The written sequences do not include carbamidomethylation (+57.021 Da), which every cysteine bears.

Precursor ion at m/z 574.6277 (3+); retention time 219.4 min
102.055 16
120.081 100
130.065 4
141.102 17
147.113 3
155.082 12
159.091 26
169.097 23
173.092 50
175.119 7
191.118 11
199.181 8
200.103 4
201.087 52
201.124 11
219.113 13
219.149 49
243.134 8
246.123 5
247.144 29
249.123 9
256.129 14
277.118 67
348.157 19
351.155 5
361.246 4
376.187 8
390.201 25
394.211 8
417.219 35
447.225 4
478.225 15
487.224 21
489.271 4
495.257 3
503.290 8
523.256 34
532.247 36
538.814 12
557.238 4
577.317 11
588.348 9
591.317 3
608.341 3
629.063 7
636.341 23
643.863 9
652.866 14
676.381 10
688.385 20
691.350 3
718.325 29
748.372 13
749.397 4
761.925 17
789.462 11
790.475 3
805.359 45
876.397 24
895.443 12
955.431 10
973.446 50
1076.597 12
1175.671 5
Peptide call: FVFEIIPASWDQNR - 0.99
Modified residues: none
Formula: C81H116N20O22
Precursor error: +2.3 ppm
Share of listed intensity explained: 66%
Cleavages seen: 11 of 13
Protein match: Rho GTPase-activating protein 25 (ARHGAP25, P42331)
Protein positions: 110-123
Taxon: Homo sapiens
Precursor neutral mass: 1720.861 Da
What each peak is:
* 120.08 = imm. F
* 277.12 = int. FE
* 973.45 = y8
* 219.15 = a2
* 805.36 = y6
* 532.25 = y4
* 417.22 = y3
* 523.26 = b4
* 718.33 = y5
* 247.14 = b2
* 159.09 = imm. W
* 390.20 = int. FEI
* 876.40 = y7
* 636.34 = b5
* 169.10 = int. PA
* 487.22 = y8++
* 141.10 = int. PA-CO
* 102.06 = imm. E
* 478.23 = y8-H2O++
* 256.13 = int. PAS
* 955.43 = y8-H2O
* 249.12 = int. FE-CO
* 394.21 = b3
* 376.19 = int. VFE
* 243.13 = int. EI
* 175.12 = y1
* 351.16 = y5-NH3++
* 489.27 = int. VFEI
* 557.24 = int. PASWD
* 495.26 = a4
* 608.34 = a5

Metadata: The analysed material came from Homo sapiens. Sample conditions: material: formalin-fixed paraffin-embedded tumor tissue; clinical group: diffuse large B-cell lymphoma; mixed: patient tumor and super-SILAC cell line standard; extract: tryptic peptides, strong anion exchange fractionation. Protein digestion was performed with trypsin. Fragmentation technique: HCD.